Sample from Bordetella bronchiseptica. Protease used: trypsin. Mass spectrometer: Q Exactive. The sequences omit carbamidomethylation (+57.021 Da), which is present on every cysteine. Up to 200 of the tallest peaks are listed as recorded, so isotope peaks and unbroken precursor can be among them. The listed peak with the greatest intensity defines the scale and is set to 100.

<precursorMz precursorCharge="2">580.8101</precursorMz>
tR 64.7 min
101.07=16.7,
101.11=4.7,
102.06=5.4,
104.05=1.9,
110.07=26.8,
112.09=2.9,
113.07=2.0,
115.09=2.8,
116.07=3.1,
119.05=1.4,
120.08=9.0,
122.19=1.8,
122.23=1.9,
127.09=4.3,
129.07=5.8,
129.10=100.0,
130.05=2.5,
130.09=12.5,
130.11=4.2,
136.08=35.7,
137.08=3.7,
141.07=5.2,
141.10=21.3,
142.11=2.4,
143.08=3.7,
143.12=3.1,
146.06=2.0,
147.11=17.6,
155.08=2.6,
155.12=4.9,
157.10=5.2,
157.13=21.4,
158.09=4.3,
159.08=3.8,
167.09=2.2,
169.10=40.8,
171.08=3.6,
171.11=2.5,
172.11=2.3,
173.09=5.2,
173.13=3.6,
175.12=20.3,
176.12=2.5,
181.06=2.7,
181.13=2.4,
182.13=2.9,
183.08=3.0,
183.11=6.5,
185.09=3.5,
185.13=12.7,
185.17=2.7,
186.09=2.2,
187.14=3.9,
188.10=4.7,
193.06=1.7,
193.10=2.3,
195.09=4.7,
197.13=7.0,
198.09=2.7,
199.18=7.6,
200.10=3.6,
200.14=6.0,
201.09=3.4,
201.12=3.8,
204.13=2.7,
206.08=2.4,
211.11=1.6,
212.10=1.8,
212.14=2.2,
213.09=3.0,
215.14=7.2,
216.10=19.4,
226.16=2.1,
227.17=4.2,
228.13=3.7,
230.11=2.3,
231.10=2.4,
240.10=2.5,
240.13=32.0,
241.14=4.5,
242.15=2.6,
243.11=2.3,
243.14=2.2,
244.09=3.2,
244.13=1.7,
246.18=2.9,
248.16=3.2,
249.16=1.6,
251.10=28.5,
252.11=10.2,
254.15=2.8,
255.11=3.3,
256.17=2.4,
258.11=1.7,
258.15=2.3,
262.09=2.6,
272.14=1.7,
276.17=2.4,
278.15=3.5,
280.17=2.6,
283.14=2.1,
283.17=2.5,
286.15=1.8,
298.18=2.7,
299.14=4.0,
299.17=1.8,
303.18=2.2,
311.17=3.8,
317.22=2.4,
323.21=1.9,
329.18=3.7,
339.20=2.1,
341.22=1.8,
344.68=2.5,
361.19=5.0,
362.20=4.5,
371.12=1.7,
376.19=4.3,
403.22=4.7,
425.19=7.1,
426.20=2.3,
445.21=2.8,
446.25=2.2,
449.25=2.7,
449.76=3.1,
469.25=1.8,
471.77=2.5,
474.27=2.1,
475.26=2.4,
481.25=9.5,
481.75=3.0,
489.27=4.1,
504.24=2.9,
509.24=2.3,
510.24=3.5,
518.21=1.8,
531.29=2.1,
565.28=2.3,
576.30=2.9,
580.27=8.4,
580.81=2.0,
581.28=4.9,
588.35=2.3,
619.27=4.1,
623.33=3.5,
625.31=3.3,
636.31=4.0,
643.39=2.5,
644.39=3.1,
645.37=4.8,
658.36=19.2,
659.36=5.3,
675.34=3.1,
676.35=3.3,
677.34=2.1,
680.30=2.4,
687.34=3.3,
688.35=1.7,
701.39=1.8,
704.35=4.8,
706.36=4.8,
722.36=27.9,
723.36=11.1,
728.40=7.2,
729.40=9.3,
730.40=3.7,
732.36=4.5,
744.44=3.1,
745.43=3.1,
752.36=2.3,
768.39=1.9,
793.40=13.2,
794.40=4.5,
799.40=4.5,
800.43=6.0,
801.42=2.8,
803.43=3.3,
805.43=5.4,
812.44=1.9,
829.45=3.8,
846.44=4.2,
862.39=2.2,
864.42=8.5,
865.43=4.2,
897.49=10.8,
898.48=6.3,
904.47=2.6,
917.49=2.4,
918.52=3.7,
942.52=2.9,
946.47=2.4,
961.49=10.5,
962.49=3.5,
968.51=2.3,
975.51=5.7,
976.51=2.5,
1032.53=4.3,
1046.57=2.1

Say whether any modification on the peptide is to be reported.
Yes, report oxidation on M9.

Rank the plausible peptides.
KAPAAPSIM(+15.99)MK (probable, 95%)

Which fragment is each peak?
a1 101.11, immonium M 104.05, y1-H2O 129.10, y1-NH3 130.09, y1-H2O iso1 130.11, y1 147.11, b2-H2O 182.13, b2-NH3 183.11, b2 200.14, y2 278.15, b3-NH3 280.17, b7-H2O++ 303.18, y3-CH4SO 361.19, y3 425.19, y3 iso1 426.20, y9-CH4SO++ 449.25, y9++ 481.25, y9++ iso1 481.75, y5 625.31, y6-CH4SO 658.36, y6-CH4SO iso1 659.36, y6-H2O 704.35, y6 722.36, y6 iso1 723.36, y7-CH4SO 729.40, y7 793.40, y7 iso1 794.40, y9-CH4SO 897.49, y9 961.49, y9 iso1 962.49, y10 1032.53

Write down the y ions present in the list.
y1, y2, y3, y5, y6, y7, y9 and y10.

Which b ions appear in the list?
b2.